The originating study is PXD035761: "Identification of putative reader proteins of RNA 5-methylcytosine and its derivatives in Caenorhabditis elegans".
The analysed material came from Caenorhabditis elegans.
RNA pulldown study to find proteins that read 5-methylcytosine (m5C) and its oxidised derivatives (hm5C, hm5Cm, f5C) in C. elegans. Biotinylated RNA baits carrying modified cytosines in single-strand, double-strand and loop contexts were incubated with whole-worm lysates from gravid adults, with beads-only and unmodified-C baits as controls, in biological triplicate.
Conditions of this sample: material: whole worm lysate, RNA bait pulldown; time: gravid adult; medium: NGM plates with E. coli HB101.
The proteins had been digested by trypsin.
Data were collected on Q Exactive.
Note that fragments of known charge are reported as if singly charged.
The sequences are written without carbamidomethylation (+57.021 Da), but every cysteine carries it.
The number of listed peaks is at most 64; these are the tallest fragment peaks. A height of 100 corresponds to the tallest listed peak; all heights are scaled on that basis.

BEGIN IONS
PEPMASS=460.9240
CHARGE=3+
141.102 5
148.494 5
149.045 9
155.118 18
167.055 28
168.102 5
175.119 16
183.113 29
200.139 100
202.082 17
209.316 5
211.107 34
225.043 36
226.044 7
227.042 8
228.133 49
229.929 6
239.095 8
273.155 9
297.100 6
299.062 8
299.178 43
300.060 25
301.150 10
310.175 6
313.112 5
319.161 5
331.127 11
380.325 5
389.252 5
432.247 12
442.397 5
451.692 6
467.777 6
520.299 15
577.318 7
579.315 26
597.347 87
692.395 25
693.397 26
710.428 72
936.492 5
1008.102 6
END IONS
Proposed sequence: NLNSEIIHATLR
Est. probability: 99%
Modified residues: none
Molecular formula: C59H101N19O19
Theoretical neutral mass: 1379.7521 Da
Error: -1.4 ppm
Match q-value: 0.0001
Protein: Small-subunit processome Utp12 domain-containing protein (CELE_T10B5.3, O76407)
Protein positions: 105-116
Taxon: Caenorhabditis elegans
Annotation:
- 175.119: y1
- 389.252: y3
- 597.347: y5
- 299.178: y5^2
- 710.428: y6
- 520.299: y9^2
- 577.318: y10^2
- 228.133: b2
- 693.397: y6-NH3
- 467.777: y8-H2O^2
- 211.107: b2-NH3
- 200.139: a2
- 202.082: internal-NS
- 313.112: internal-NSE-H2O
- 331.127: internal-NSE